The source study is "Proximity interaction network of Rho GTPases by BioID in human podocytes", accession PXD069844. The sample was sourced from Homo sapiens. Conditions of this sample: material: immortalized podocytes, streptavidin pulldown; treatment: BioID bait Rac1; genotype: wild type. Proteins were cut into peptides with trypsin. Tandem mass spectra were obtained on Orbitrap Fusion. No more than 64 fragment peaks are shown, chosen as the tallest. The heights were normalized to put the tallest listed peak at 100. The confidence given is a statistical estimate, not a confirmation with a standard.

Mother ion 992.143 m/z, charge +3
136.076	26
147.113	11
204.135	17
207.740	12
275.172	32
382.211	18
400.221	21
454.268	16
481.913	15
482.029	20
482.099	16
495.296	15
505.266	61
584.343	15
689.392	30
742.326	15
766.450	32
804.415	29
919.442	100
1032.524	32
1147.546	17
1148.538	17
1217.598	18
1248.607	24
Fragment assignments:
- imm(Y), 136.076
- y1, 147.113
- y2, 204.135
- y3, 275.172
- b4-H2O, 382.211
- b4, 400.221
- b5-H2O, 495.296
- y5, 505.266
- b6, 584.343
- y7, 689.392
- b8-H2O, 766.450
- y8, 804.415
- y9, 919.442
- y10, 1032.524
- y11, 1147.546
- y12, 1248.607
Best candidate: ALQSLATVFSSSGYQGETDLN[+0.9840]DAITEAGK (confidence 90%)
Backbone bonds with an ion: 12 of 28 | Organism: Homo sapiens | Precursor neutral mass: 2973.407 Da | Residues the ladder does not order: A1-S4, L5-A6, T7-E17, A23-I24, T25-E26